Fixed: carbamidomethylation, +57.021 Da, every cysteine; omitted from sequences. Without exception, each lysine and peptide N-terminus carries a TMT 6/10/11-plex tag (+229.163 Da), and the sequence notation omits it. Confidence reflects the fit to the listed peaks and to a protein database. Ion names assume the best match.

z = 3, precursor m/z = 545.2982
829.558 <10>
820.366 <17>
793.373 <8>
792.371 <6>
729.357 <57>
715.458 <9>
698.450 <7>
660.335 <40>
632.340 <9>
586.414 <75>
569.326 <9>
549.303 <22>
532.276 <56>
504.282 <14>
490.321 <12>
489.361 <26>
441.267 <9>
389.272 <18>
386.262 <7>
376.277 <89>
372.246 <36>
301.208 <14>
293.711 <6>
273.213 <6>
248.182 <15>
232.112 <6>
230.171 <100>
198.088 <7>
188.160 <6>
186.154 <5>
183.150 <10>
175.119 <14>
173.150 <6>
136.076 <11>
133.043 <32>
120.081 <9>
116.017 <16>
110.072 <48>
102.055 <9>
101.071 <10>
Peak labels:
- 376.277: y1
- 489.361: y2
- 586.414: y3
- 293.711: y3++
- 715.458: y4
- 301.208: b1
- 372.246: b2
- 532.276: b3
- 660.335: b4
- 820.366: b5
- 273.213: a1
- 504.282: a3
- 632.340: a4
- 792.371: a5
- 101.071: Imm-Q
- 102.055: Imm-E
- 133.043: Imm-C(cam)
- 230.171: tag ion
Rank 1: AACQCVEPIK
Reliability: high, 99%
Other contenders: none
Modified residues: only the fixed ones
Formula: C64[13C]8H122N16[15N]2O20S2
Monoisotopic mass: 1632.8733 Da
Precursor error: -0.3 ppm
Matched intensity: 64%
Cleavages seen: 9 of 9
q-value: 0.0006
From protein: Ribonucleases P/MRP protein subunit POP1 (POP1, Q99575)
Residues: 345-354
Taxon: Homo sapiens
Observed mass: 1632.873 Da

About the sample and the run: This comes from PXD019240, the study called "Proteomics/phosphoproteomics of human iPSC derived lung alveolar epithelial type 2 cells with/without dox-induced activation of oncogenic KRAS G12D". Sample origin: Homo sapiens. Protease: trypsin. Acquired on Q Exactive HF-X. Fragment m/z values are singly charged equivalents where a charge could be assigned, and as recorded otherwise.